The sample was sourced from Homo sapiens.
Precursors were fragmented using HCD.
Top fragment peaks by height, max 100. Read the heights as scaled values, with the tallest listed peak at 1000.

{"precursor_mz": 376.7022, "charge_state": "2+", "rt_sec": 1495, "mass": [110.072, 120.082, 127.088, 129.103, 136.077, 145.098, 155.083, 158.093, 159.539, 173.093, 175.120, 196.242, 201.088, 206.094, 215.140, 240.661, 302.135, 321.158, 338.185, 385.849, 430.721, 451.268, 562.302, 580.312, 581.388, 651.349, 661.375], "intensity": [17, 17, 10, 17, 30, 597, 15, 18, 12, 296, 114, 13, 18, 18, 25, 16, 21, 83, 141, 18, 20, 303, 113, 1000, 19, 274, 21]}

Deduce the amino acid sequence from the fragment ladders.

With m/z 376.7022 and charge 2+, the precursor has a neutral mass of 751.390 Da.

y ladder, read from the C-terminal end, beginning with water plus a proton (19.018):
y1 175.120: +156.102 = R
y2 338.185: +163.065 = Y
y3 451.268: +113.083 = L/I
y4 580.312: +129.044 = E
y5 651.349: +71.037 = A
Spacing between the final y ion and MH+: 101.05 = T

Reading from the N-terminal end, the b series starts at a proton (1.007):
b2 173.093: +172.086 = perhaps A + T (order unknown)
b3 302.135: +129.042 = E
Gap between the last b ion and the whole peptide (MH+, less water): 432.25 = a gap of unknown composition

The matched peptide reads TAEIYR and has a calculated mass of 751.386 Da. The mass differences alone cannot distinguish L from I.

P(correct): 99%
Marked peaks: 136.077 Imm-Y | 145.098 a2+ | 155.083 b2-H2O+ | 158.093 y1-NH3+ | 173.093 b2+ | 175.120 y1+ | 201.088 AE internal | 302.135 b3+ | 321.158 y2-NH3+ | 338.185 y2+ | 451.268 y3+ | 562.302 y4-H2O+ | 580.312 y4+ | 651.349 y5+